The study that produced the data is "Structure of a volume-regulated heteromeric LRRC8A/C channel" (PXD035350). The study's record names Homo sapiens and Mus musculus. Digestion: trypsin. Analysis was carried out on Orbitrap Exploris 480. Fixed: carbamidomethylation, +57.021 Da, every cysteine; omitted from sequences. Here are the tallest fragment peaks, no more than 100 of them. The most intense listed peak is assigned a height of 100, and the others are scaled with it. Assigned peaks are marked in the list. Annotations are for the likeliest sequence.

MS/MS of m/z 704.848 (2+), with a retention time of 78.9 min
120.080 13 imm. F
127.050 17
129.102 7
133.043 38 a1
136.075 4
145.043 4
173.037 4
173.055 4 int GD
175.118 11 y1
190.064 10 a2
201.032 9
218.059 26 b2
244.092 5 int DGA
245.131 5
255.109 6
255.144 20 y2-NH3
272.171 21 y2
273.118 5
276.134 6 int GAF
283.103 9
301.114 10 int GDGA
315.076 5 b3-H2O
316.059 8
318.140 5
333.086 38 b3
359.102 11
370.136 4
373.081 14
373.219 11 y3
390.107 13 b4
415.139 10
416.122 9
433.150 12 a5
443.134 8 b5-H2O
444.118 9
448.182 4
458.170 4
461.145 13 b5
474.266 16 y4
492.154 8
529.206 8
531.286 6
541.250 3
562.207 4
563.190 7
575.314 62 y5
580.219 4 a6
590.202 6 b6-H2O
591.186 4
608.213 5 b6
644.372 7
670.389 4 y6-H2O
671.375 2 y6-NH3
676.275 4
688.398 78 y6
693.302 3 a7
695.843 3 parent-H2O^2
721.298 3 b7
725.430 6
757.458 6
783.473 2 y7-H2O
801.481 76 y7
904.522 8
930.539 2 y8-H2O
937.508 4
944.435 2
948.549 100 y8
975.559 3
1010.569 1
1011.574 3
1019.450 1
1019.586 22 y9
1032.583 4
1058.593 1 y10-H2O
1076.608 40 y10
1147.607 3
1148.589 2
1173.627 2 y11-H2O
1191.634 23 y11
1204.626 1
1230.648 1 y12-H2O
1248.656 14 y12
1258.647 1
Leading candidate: CGDGAFLLTTTPR
P(correct): 0.99
Calculated monoisotopic mass: 1407.6816 Da
Explained intensity: 75%
Neutral mass: 1407.681 Da
Order not shown by the fragments: none